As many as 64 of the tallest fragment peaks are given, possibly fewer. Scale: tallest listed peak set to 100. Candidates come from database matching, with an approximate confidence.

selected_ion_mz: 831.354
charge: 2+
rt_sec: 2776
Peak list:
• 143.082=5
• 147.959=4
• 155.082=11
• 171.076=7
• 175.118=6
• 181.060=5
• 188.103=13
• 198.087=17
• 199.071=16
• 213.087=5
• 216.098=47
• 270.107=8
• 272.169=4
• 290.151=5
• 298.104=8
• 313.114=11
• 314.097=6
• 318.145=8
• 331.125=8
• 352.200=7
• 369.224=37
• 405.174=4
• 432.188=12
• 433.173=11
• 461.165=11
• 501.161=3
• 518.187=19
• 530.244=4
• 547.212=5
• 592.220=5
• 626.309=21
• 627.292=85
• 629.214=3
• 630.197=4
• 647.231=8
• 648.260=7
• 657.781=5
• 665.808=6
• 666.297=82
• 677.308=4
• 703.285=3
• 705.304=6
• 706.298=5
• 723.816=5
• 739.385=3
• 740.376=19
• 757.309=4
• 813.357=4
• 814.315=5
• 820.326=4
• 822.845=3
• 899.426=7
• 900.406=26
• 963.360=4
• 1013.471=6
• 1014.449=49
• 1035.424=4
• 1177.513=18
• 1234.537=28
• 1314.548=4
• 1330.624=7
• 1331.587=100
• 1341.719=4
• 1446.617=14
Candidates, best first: unassigned

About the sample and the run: The sample was sourced from Mus musculus. Sample details: genotype: wild type; material: platelet releasate; treatment: thrombin 0.5 U/ml; time: 5 min; sex: male. Proteins were proteolysed with trypsin. Recorded with HCD fragmentation (instrument: Q Exactive HF).